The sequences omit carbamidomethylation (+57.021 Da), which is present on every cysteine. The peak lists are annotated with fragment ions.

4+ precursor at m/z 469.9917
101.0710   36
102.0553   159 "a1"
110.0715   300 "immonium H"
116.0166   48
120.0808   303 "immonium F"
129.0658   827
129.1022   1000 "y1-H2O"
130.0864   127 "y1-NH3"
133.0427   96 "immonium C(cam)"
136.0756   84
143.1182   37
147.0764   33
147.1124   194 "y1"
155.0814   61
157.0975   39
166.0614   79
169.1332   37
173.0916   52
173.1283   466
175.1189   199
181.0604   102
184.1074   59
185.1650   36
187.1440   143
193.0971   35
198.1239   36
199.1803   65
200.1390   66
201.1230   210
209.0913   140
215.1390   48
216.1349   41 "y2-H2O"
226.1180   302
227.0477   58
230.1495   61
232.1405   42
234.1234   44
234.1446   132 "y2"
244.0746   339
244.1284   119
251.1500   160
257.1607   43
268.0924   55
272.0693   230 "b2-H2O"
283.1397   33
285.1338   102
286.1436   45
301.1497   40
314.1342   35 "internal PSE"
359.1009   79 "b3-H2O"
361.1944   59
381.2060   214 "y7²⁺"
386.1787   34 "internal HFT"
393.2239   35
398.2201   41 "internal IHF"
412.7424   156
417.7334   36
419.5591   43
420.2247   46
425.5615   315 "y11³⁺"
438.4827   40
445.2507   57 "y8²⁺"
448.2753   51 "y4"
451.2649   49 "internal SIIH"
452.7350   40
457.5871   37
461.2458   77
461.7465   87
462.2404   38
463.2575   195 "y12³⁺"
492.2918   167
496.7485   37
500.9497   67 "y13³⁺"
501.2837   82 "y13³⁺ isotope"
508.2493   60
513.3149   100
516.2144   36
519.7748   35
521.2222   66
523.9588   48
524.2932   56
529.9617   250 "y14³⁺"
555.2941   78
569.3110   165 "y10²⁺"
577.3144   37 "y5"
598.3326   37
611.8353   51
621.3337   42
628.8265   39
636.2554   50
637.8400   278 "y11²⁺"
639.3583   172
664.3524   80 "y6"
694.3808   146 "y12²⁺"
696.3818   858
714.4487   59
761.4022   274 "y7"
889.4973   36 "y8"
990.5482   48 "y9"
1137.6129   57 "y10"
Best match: ECSIIHFTKPSETLSK (99%)
Mods: only the fixed ones | Backbone bonds with an ion: 13 of 15 | Source protein: Small subunit processome component 20 homolog (Utp20, Q5XG71) | Location: 2448-2463 | Organism: Mus musculus | Precursor neutral mass: 1875.938 Da | Order taken from the database: E1-C2, T13-L14

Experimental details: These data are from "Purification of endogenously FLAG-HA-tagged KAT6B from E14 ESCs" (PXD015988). The sample was obtained from Mus musculus. Experimental condition: strain: E14 embryonic stem cells; material: nuclear extract; genotype: endogenous N-terminal FLAG-HA-tagged Kat6b; treatment: FLAG affinity purification, bait KAT6B; extract: anti-FLAG pull-down eluate, in-gel trypsin digest. The digestion used trypsin. Instrument: Orbitrap Fusion Lumos; fragmentation: HCD.